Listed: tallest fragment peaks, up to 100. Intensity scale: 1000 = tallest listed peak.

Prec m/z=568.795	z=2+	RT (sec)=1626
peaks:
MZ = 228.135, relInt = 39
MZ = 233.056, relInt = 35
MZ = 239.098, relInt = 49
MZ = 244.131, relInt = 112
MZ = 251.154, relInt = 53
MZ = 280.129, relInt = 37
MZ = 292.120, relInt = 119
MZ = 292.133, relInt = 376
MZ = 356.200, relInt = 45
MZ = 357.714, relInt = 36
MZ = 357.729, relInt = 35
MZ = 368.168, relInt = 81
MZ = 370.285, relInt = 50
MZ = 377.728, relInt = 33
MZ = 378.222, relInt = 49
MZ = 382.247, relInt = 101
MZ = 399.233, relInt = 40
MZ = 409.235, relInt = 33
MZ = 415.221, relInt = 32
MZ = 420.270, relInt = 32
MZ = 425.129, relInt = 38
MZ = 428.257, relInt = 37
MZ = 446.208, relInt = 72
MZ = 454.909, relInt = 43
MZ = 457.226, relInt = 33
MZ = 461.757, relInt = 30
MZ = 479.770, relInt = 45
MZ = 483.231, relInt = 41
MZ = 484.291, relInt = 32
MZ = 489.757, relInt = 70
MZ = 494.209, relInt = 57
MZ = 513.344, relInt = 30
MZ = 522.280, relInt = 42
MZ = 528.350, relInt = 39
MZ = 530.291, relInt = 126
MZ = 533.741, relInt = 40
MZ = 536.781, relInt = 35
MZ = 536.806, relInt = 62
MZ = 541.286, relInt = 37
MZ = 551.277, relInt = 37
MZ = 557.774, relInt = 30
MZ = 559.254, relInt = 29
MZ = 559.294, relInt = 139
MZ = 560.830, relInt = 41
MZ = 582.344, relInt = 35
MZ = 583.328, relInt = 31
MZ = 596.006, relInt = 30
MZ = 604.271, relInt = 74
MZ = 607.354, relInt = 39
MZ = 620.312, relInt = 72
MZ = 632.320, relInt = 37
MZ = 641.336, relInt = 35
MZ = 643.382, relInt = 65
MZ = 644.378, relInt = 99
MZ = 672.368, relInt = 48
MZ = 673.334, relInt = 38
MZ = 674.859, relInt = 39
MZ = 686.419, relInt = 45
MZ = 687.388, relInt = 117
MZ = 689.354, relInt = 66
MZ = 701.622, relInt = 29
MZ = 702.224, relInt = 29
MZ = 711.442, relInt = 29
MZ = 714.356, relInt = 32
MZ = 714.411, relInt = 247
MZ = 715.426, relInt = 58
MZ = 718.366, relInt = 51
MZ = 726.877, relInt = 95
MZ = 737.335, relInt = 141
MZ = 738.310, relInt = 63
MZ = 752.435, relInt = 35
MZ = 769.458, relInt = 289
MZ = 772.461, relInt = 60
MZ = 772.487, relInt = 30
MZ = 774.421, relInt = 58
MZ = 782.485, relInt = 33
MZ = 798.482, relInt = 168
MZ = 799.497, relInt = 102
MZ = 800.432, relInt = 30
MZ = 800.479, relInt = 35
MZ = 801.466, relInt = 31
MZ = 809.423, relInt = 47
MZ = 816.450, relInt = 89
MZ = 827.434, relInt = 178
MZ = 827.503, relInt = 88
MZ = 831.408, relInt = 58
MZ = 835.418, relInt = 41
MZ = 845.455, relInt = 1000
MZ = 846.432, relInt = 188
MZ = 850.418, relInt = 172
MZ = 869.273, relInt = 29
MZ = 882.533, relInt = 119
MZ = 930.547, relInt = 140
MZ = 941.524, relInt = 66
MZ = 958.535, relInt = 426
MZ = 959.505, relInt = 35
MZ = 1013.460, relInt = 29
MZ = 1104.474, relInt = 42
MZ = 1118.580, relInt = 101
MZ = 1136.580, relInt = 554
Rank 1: GTKIKDAMIC[Carbamidomethyl] [0.99]
Monoisotopic mass: 1135.5730 Da; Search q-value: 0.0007; Protein: Chymotrypsinogen A (P00766); Protein positions: 173-182; Observed mass: 1135.575 Da; Cleavage: one end was not made by the enzyme
Labelled peaks: 292.133 (y2), 357.714 (b7(2+)), 382.247 (b4-H2O), 446.208 (internal KDAM), 479.770 (b9(2+)), 489.757 (y8(2+)), 494.209 (y4), 528.350 (b5), 643.382 (b6), 686.419 (a7), 714.411 (b7), 737.335 (y6), 827.434 (b8-H2O), 845.455 (b8), 850.418 (y7), 930.547 (a9), 941.524 (b9-NH3), 958.535 (b9), 1136.580 (precursor)

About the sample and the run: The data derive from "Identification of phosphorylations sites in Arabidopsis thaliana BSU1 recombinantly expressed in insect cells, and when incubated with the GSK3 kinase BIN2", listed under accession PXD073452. The analysed material came from Arabidopsis thaliana. enzyme=chymotrypsin.